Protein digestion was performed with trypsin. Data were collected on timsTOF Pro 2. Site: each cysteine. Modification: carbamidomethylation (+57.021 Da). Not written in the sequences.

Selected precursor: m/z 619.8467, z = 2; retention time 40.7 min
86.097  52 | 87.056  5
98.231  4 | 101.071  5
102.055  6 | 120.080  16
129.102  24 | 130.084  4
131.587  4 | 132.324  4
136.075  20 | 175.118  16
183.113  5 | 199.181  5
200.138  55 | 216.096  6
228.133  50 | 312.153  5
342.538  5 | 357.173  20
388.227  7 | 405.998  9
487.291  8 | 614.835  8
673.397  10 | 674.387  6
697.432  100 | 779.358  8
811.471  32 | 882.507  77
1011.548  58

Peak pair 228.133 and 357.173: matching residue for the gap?
Here the gap is 129.040, a match for glutamate (E) with its residue mass of 129.043.

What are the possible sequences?
NLEANPIVVNR
Probability: 0.99

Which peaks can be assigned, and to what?
175.118,y1
388.227,y3
487.291,y4
697.432,y6
811.471,y7
882.507,y8
1011.548,y9
228.133,b2
357.173,b3
87.056,a1
200.138,a2
86.097,imm L/I
102.055,imm E